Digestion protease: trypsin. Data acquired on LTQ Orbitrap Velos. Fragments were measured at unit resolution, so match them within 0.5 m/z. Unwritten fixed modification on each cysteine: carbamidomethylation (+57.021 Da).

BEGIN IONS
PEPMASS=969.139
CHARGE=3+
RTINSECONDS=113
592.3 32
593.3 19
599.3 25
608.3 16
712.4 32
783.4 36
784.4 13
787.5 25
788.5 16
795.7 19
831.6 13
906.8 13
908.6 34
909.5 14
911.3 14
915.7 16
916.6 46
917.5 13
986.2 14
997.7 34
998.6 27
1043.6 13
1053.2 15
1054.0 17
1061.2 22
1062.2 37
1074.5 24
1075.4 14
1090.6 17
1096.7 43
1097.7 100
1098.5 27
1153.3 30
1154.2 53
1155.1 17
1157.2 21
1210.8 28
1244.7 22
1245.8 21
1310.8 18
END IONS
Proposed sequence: DAVEALLAQYGLADCVH(+15.99)YLGQALAGDR (prob. 35%)
Precursor neutral mass: 2904.395 Da
Fragment matches: {"592.3": "y16+++", "599.3": "b6", "712.4": "b7", "783.4": "b8", "784.4": "b8 isotope", "831.6": "y15++", "916.6": "y17++", "997.7": "y18++", "1062.2": "y19++", "1074.5": "b10", "1075.4": "b10 isotope", "1097.7": "y20++", "1154.2": "y21++", "1210.8": "y22++", "1244.7": "b23++ or b12", "1310.8": "y24++"}